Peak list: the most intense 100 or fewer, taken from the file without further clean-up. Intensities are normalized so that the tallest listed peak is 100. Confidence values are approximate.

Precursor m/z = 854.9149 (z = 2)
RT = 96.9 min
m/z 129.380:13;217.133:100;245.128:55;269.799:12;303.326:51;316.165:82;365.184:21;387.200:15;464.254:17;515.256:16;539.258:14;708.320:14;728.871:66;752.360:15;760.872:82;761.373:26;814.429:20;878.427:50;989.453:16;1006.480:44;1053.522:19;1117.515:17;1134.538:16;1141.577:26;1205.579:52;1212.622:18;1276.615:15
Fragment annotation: 365.184 y3, 464.254 y4, 708.320 y6, 878.427 y8, 1006.480 y9, 1134.538 y10, 1205.579 y11, 1276.615 y12, 760.872 y14^2+, 814.429 y8-CH4SO, 989.453 y9-NH3, 1117.515 y10-NH3, 1141.577 y11-CH4SO, 1212.622 y12-CH4SO, 728.871 y14-CH4SO^2+, 752.360 y14-NH3^2+, 217.133 internal-PF-CO, 245.128 internal-PF, 316.165 internal-PFA, 387.200 internal-PFAA, 515.256 internal-PFAAQ, 761.373 y14^2+ isotope
Assignment: STPFAAQQAVEDVM(ox)AK
ID confidence: 0.99
Modified residues: oxidation on M14
Calculated mass: 1707.8138 Da
Matched intensity: 88%
Bonds covered: 9 of 15
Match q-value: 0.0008
Neutral mass: 1707.815 Da
Stretches of unproven order: S1-T2, P3-F4, A9-V10, E11-D12, M14-K16

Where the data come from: Organism of origin: Nautilia sp. PV-1. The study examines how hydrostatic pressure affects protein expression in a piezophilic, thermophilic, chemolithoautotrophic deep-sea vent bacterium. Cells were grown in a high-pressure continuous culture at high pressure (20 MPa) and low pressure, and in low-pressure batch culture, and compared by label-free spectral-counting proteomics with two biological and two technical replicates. The sample: strain: PV-1; material: cells; genome: NZ_CP026530. Protease for the digest: trypsin. Spectra were acquired on Q Exactive HF.